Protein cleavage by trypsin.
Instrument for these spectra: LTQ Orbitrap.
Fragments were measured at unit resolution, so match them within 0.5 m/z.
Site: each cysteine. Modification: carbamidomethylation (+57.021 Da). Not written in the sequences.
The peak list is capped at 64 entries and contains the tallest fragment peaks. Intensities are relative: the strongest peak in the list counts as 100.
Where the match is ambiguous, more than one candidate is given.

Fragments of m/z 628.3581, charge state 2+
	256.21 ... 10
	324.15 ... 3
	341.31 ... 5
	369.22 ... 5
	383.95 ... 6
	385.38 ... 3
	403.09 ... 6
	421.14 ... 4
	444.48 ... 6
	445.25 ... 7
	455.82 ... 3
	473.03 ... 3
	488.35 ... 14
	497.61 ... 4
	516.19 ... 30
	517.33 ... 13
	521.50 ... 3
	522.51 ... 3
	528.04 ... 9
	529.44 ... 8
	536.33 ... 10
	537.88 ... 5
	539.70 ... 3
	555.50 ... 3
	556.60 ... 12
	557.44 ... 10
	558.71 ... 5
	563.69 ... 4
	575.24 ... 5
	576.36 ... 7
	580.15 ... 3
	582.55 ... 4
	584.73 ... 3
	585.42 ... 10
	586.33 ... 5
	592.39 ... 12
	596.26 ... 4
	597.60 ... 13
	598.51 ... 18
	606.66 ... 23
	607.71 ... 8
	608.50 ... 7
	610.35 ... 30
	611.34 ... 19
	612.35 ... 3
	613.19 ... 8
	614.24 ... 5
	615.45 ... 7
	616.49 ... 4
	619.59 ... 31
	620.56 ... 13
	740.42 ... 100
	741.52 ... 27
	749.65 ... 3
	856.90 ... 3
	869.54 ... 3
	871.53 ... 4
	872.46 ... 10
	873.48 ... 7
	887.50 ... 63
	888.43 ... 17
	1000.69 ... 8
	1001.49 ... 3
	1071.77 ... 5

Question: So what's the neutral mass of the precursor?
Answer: 1254.702 Da, the result of (m/z minus 1.00728) times 2.

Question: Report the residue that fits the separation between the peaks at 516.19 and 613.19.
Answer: The gap amounts to 97.00; the matching residue is proline (P) at residue mass 97.05.

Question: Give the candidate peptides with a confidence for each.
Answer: LAALFPDLFSR(+6.02), 0.99

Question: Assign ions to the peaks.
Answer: y6 at 740.42, y7 at 887.50, p-H2O++ at 619.59, b5 at 516.19, y6 iso1 at 741.52, y7 iso1 at 888.43, a5 at 488.35, b5 iso1 at 517.33, y9++ at 536.33, a6 at 585.42, b3 at 256.21, b6 at 613.19, a4 at 341.31, b4 at 369.22, y7-H2O at 869.54

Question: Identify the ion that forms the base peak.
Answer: m/z 740.42 = y6; the last 6 residues (PDLFSR), charge 1+.

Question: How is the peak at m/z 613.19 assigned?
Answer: Identity of m/z 613.19: b6 - the first 6 residues (LAALFP), charge 1+.